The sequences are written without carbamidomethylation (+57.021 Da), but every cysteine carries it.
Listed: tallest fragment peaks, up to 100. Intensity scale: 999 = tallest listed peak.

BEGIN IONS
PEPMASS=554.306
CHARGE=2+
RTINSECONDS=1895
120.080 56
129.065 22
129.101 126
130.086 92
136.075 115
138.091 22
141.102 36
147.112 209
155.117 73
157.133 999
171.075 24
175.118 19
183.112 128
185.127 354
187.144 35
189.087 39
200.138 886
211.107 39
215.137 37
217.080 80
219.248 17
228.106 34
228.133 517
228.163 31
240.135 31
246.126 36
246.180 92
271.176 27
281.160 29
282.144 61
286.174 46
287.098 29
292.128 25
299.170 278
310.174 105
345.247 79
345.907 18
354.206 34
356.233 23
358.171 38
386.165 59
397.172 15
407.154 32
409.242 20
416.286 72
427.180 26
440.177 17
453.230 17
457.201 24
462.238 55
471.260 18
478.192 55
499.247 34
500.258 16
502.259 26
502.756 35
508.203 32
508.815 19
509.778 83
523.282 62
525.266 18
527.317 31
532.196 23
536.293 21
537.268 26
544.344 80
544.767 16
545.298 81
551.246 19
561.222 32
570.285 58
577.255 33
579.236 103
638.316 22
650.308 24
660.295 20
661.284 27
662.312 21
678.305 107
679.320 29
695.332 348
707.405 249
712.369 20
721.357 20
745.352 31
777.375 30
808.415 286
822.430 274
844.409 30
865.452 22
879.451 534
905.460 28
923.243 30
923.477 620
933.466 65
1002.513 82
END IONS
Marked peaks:
  129.101 y1-H2O+
  130.086 y1-NH3+
  136.075 immonium Y
  147.112 y1+
  157.133 a2+
  185.127 b2+
  187.144 internal LT-CO
  189.087 internal TD-CO
  215.137 internal LT
  217.080 internal TD
  246.180 y2+
  286.174 b3+
  292.128 internal YQ
  299.170 internal QAV
  345.247 y3+
  354.206 y6++
  407.154 internal DYQ
  416.286 y4+
  462.238 y8++
  478.192 internal DYQA
  508.203 internal TDYQ
  509.778 y9-H2O++
  527.317 y5-NH3+
  544.344 y5+
  545.298 prec-H2O++
  707.405 y6+
  745.352 b7-H2O+
  822.430 y7+
  844.409 b8-H2O+
  905.460 y8-H2O+
  923.477 y8+
Best match: ALTDYQAVVK
Probability: 99%
Calculated mass: 1106.5972 Da
Matched intensity: 48%
Bond coverage: 8 of 9
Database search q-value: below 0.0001
Taxon: Caenorhabditis elegans
Measured neutral mass: 1106.597 Da
Residues whose order the peaks leave open: A1-L2

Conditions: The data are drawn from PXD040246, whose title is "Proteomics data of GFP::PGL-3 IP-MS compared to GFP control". Taxonomy: Caenorhabditis elegans. Sample details: material: embryos; treatment: heat stress (26 °C); extract: GFP-Trap immunoprecipitation. Protein cleavage by trypsin. Spectra were acquired by HCD fragmentation; the instrument was Orbitrap Exploris 480.